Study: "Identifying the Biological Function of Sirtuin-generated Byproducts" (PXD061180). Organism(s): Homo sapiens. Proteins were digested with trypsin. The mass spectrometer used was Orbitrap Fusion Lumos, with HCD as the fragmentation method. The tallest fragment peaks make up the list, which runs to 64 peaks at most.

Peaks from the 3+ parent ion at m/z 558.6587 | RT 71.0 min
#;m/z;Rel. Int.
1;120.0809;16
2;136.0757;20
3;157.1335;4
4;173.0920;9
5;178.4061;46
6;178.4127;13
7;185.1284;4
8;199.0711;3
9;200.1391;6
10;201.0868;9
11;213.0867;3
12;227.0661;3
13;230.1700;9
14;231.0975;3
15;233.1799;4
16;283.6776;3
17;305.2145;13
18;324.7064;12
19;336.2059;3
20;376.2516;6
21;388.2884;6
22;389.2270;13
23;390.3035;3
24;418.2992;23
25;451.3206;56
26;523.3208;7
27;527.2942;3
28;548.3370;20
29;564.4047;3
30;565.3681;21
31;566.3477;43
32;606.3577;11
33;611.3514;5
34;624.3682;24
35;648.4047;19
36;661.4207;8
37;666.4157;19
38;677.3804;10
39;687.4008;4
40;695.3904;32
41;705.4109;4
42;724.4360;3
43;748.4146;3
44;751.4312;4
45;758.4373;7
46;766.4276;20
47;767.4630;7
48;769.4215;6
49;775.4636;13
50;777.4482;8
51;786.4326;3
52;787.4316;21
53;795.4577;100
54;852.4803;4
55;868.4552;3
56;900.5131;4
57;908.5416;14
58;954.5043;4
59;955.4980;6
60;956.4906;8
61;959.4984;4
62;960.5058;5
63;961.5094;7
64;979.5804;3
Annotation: 120.0809: imm F, 157.1335: int. LA-CO, 173.0920: int. AE-CO, 185.1284: int. LA, 201.0868: int. AE, 213.0867: int. TE-H2O, 231.0975: int. TE, 283.6776: y2++, 305.2145: intact tag, 390.3035: a1, 418.2992: b1, 451.3206: y1, 548.3370: y2-H2O, 565.3681: b2, 566.3477: y2, 648.4047: b3-H2O, 666.4157: b3, 677.3804: y3-H2O, 695.3904: y3, 748.4146: y4-H2O, 766.4276: y4, 767.4630: a4, 777.4482: b4-H2O, 795.4577: b4, 908.5416: b5, 979.5804: b6
Putative peptide: [TMTpro]-LFTELAEDK[TMTpro] - 99%
Chemical formula: C64[13C]14H126N12[15N]4O23; Share of listed intensity explained: 60%; Organism: Homo sapiens; Peptide ends: one end was not made by the enzyme